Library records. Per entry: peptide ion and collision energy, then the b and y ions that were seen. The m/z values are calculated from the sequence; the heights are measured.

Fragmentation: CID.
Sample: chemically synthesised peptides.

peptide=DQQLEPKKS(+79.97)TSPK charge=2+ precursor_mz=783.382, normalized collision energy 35
244.166 10 y2+
331.198 4 y3+
372.151 12 b3+
432.245 8 y4+
484.264 6 b8++
485.235 12 b4+
541.268 2 y9++
597.810 4 y10++
599.244 10 y5+
614.278 15 b5+
661.839 9 y11++
710.329 8 b12++
725.869 100 y12++
727.339 8 y6+
839.426 2 b7+
855.434 7 y7+
952.486 40 y8+
967.521 15 b8+
1081.529 3 y9+
1194.613 4 y10+
1322.672 12 y11+

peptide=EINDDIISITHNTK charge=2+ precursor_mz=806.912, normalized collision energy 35
362.203 10 y3+
472.204 5 b4+
499.262 18 y4+
513.801 5 y9++
571.314 15 y10++
587.231 15 b5+
600.310 77 y5+
628.828 5 y11++
683.336 13 b12++
685.849 46 y12++
700.315 23 b6+
713.394 28 y6+
742.391 10 y13++
800.426 92 y7+
900.431 5 b8+
913.510 100 y8+
1013.515 3 b9+
1026.594 33 y9+
1114.563 3 b10+
1141.621 26 y10+
1251.622 8 b11+
1256.648 10 y11+
1365.664 5 b12+
1370.691 10 y12+
1466.712 5 b13+

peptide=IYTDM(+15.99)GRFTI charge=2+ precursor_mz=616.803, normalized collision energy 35
233.150 11 y2+
277.155 26 b2+
370.692 3 y6++
378.202 9 b3+
380.218 12 y3+
428.205 4 y7++
478.729 31 y8++
493.229 12 b4+
500.731 11 b8++
536.319 4 y4+
551.255 93 b9++
560.261 41 y9++
593.341 41 y5+
640.265 5 b5+
697.286 1 b6+
740.376 26 y6+
853.387 19 b7+
855.403 26 y7+
956.451 100 y8+
1000.456 16 b8+
1101.503 8 b9+
1119.514 5 y9+

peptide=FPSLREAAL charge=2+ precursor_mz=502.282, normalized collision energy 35
203.139 5 y2+
245.128 15 b2+
332.160 3 b3+
365.698 1 b6++
380.222 6 y7++
401.216 7 b7++
403.219 2 y4+
428.748 100 y8++
436.735 29 b8++
445.245 4 b4+
559.320 6 y5+
601.346 3 b5+
672.404 7 y6+
730.388 2 b6+
759.436 40 y7+
801.425 10 b7+
856.489 8 y8+
872.462 16 b8+

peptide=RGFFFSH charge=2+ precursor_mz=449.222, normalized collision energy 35
156.077 57 y1+
243.109 18 y2+
328.171 2 b5++
361.198 3 b3+
371.687 3 b6++
390.177 6 y3+
508.267 14 b4+
537.246 2 y4+
655.335 47 b5+
741.336 6 y6+
742.367 100 b6+